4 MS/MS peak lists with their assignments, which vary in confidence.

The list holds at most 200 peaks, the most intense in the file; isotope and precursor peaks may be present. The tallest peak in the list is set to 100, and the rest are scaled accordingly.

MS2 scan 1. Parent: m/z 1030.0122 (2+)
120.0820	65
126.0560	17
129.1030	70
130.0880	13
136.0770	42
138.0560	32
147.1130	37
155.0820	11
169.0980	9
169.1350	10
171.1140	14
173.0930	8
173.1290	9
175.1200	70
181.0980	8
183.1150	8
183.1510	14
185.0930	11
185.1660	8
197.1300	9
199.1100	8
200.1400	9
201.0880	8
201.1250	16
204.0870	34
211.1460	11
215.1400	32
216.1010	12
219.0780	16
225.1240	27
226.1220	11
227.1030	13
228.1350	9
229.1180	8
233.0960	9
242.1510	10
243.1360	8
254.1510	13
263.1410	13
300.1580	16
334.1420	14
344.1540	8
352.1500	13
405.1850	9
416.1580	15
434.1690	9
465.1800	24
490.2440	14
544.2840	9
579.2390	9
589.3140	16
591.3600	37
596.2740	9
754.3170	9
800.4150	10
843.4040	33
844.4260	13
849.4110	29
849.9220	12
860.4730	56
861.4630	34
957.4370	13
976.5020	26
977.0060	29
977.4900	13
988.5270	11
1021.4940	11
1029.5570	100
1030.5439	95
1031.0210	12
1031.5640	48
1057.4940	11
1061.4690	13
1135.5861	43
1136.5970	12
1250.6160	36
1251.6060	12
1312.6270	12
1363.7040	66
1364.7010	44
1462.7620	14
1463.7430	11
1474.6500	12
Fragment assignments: none made
Plausible peptides: no peptide assigned

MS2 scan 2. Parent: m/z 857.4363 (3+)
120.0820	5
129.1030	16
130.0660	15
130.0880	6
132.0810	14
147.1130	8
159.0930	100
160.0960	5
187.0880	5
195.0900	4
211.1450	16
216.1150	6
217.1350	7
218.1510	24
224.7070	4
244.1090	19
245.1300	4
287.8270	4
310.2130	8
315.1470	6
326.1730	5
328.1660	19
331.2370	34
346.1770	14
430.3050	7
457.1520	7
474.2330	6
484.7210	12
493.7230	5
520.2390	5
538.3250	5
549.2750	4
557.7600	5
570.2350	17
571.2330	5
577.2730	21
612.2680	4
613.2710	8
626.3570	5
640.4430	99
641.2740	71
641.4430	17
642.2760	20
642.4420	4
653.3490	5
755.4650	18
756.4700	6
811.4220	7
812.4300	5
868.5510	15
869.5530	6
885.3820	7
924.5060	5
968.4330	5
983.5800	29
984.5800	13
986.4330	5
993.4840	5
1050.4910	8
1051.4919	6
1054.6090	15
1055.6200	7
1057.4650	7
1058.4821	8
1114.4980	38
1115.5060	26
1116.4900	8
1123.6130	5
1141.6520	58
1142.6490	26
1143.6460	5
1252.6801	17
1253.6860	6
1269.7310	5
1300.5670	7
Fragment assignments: none made
Plausible peptides: no reliable match

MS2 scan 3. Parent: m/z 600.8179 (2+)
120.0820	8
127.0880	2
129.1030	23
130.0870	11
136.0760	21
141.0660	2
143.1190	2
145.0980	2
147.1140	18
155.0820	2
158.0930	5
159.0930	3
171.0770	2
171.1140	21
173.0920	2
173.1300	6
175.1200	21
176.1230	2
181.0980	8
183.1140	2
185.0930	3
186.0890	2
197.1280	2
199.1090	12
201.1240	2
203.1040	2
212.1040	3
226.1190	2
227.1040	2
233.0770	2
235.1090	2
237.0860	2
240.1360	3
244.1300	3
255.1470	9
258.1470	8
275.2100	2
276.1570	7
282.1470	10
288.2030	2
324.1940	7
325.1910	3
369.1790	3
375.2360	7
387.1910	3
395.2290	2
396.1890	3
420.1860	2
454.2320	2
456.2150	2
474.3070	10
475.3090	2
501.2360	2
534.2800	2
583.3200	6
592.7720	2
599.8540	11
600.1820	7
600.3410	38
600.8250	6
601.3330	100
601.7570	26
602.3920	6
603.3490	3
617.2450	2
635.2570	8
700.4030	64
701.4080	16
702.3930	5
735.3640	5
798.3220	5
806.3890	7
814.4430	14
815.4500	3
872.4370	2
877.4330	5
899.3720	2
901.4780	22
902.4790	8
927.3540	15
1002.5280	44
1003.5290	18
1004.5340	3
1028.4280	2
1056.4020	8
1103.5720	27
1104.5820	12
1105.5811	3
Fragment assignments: none made
Plausible peptides: no reliable match

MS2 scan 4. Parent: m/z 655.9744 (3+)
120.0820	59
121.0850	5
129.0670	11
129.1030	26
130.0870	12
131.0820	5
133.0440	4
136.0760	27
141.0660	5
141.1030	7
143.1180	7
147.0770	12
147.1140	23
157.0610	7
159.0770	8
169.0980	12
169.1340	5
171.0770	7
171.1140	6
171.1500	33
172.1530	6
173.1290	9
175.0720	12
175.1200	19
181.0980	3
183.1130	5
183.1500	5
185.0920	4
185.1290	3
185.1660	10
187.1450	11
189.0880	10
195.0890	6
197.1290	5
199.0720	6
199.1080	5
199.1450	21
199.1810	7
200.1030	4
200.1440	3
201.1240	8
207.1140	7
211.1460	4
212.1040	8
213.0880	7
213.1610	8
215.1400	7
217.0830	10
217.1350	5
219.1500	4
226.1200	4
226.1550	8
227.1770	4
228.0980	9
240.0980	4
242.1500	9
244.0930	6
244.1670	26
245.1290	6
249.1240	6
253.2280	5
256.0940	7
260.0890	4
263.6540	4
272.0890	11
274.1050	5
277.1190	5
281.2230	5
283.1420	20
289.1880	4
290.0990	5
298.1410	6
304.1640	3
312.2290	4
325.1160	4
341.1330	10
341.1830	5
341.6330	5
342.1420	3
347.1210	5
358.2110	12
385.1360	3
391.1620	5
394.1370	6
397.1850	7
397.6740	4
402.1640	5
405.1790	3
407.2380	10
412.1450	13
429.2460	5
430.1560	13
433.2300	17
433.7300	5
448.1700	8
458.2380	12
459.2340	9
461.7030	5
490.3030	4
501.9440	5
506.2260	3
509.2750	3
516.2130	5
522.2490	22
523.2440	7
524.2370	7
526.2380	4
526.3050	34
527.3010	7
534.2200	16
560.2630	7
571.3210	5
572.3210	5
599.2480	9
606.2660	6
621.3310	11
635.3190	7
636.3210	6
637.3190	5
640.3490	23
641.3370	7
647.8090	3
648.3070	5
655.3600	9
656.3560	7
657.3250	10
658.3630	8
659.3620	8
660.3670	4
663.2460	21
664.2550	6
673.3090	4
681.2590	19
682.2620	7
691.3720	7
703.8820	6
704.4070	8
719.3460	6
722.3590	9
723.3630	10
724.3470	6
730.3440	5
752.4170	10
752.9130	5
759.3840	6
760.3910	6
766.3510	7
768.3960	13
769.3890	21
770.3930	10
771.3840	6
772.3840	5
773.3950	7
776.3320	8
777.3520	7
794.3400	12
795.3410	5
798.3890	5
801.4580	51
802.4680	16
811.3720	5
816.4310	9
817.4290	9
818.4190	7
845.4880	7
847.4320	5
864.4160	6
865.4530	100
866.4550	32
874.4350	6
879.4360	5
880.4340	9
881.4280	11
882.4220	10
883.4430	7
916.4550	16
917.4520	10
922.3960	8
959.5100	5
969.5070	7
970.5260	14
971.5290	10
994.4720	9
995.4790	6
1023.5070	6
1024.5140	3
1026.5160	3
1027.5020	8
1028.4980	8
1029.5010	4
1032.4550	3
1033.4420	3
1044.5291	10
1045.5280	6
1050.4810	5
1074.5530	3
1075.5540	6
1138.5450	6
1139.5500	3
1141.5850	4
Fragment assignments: none made
Plausible peptides: none found

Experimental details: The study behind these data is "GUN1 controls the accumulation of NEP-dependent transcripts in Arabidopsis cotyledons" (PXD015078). The sample derives from Arabidopsis thaliana. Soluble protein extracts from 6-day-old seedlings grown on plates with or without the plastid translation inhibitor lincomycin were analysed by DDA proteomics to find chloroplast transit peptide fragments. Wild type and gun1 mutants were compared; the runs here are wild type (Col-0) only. The digestion used trypsin. The data come from Q Exactive.